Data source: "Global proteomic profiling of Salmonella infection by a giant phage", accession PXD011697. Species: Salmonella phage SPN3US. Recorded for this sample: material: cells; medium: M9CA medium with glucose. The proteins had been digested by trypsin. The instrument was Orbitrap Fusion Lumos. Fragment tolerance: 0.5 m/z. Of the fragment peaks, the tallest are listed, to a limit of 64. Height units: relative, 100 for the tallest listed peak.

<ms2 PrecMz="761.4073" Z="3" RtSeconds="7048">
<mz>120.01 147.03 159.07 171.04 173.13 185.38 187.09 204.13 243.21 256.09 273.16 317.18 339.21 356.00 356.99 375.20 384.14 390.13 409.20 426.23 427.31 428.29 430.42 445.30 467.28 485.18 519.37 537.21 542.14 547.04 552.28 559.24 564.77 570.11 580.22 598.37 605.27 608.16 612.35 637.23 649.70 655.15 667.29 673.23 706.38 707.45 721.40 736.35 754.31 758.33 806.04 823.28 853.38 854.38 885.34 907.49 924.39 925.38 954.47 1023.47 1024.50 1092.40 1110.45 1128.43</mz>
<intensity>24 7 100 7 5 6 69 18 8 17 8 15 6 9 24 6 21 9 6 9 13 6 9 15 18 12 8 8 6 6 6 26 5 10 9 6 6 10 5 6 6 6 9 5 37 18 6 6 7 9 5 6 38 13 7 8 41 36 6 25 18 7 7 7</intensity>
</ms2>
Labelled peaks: 147.03 y1 | 204.13 y2 | 317.18 y3 | 445.30 y4 | 706.38 y6 | 853.38 y7 | 924.39 y8 | 1023.47 y9 | 187.09 b2 | 375.20 b4 | 758.33 b8 | 430.42 b9++ | 907.49 y8-NH3 | 256.09 b3-H2O | 1128.43 b12-H2O | 564.77 b12-H2O++ | 159.07 a2 | 427.31 y7++ or y4-H2O | 559.24 y5 or b6 | 120.01 immonium F | 707.45 y6 isotope | 854.38 y7 isotope | 1024.50 y9 isotope
Call: SVSTPSAQTLSSLVAFFNQLGK, 0.99
Molecular formula: C102H164N26O33; Explained intensity: 60%; Cleavages seen: 12 of 21; Organism: Salmonella phage; Order not shown by the fragments: S1-V2, S3-T4, P5-Q8, L10-L13, F17-N18